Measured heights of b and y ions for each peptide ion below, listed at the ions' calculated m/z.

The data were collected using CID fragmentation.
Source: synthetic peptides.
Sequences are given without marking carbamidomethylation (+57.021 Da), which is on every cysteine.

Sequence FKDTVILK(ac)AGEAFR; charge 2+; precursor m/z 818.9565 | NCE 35
276.171 [6.0] b2
322.187 [3.0] y2
391.198 [11.0] b3
393.224 [14.0] y3
409.245 [1.0] b7++
410.719 [1.0] y7++
492.245 [3.0] b4
522.267 [13.0] y4
523.803 [3.0] y9++
558.327 [3.0] b10++
573.338 [11.0] y10++
579.289 [51.0] y5
591.314 [26.0] b5
622.848 [1.0] b11++
650.326 [70.0] y6
658.366 [2.0] b12++
681.375 [3.0] y12++
704.398 [33.0] b6
745.422 [9.0] y13++
933.515 [64.0] y8
987.587 [47.0] b8
1046.599 [100.0] y9
1058.625 [39.0] b9
1115.646 [13.0] b10
1145.668 [21.0] y10
1244.688 [12.0] b11
1246.715 [19.0] y11
1315.726 [8.0] b12
1361.742 [37.0] y12
1462.794 [14.0] b13
1489.837 [1.0] y13

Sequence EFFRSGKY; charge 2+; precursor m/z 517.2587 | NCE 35
182.081 [42.8] y1
277.118 [9.5] b2
310.176 [9.5] y2
362.674 [9.5] b6++
367.198 [4.8] y3
379.203 [14.3] y6++
426.722 [100.0] b7++
452.737 [66.7] y7++
454.230 [19.0] y4
580.288 [14.3] b4
610.331 [19.0] y5
724.341 [19.0] b6
757.399 [61.9] y6
852.436 [57.1] b7

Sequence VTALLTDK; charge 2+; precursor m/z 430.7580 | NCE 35
147.113 [3.0] y1
201.123 [30.0] b2
262.140 [2.0] y2
272.160 [2.0] b3
330.700 [2.0] y6++
363.187 [9.0] y3
381.224 [2.0] y7++
385.245 [6.0] b4
476.271 [14.0] y4
498.329 [5.0] b5
589.356 [14.0] y5
599.376 [3.0] b6
660.393 [100.0] y6
714.403 [3.0] b7
761.440 [16.0] y7

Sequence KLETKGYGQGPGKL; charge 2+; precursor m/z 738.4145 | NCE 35
242.186 [2.0] b2
260.197 [1.0] y2
371.229 [8.0] b3
414.271 [8.0] y4
471.293 [14.0] y5
472.277 [9.0] b4
553.304 [6.0] y11++
580.309 [1.0] b11++
599.351 [6.0] y6
600.372 [35.0] b5
608.820 [14.0] b12++
617.825 [14.0] y12++
656.373 [18.0] y7
657.393 [9.0] b6
672.867 [100.0] b13++
674.367 [41.0] y13++
819.436 [6.0] y8
820.456 [14.0] b7
876.457 [45.0] y9
877.478 [26.0] b8
1004.552 [11.0] y10
1005.536 [25.0] b9
1062.558 [14.0] b10
1105.600 [22.0] y11
1216.632 [8.0] b12
1234.643 [10.0] y12
1347.727 [3.0] y13

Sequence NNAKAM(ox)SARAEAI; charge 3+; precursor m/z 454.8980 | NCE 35
132.102 [4.0] y1
203.139 [7.0] y2
229.093 [15.0] b2
300.130 [4.0] b3
315.682 [2.0] y6++
323.652 [2.0] b6++
403.219 [2.0] y4
428.225 [7.0] b4
432.716 [1.0] y8++
468.234 [2.0] y9++
480.738 [2.0] b9++
499.262 [2.0] b5
516.256 [2.0] b10++
532.282 [20.0] y10++
559.320 [9.0] y5
567.800 [100.0] y11++
580.777 [14.0] b11++
616.296 [80.0] b12++
624.822 [19.0] y12++
630.357 [10.0] y6
717.389 [4.0] y7

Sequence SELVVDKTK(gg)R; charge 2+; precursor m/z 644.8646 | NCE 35
217.082 [23.0] b2
330.166 [60.0] b3
381.217 [5.0] y5++
417.257 [13.0] y2
429.234 [35.0] b4
430.751 [16.0] y6++
480.285 [44.0] y7++
518.305 [42.0] y3
528.303 [14.0] b5
536.827 [96.0] y8++
601.349 [8.0] y9++
761.426 [73.0] y5
771.425 [3.0] b7
860.495 [100.0] y6
872.472 [3.0] b8
959.563 [22.0] y7
1072.647 [5.0] y8
1114.610 [6.0] b9